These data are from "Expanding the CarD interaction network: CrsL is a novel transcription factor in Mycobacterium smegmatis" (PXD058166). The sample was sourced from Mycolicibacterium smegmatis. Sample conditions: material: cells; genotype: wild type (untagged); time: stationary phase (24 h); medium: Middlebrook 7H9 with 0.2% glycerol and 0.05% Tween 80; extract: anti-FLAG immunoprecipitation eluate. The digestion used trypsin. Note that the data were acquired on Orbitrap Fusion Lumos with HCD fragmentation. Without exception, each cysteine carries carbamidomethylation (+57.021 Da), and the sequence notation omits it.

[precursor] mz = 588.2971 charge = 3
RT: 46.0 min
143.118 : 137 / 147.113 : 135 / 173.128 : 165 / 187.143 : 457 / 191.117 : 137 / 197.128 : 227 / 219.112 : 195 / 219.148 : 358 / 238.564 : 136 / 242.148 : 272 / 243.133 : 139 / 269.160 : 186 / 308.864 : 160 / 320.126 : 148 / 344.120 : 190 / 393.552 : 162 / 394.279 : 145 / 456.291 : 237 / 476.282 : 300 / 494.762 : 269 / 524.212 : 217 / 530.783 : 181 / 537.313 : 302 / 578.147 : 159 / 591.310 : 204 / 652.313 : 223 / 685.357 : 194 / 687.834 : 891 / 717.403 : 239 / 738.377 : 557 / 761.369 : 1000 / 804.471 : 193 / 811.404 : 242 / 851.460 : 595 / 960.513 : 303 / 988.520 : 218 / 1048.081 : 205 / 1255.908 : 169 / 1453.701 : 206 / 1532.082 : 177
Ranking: {"AAVFAEDAHLFDTTVR": "99%"}
Calculated monoisotopic mass: 1761.8686 Da | Precursor error: +0.5 ppm | Share of listed intensity explained: 46% | Bonds covered: 8 of 15 | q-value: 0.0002 | Residues whose order the peaks leave open: A1-V3, E6-A8, T13-R16
Peak annotations: 476.282 y4+, 591.310 y5+, 738.377 y6+, 851.460 y7+, 988.520 y8+, 494.762 y8++, 652.313 y11++, 687.834 y12++, 761.369 y13++, 242.148 b3+, 191.117 internal FA-CO, 219.112 internal FA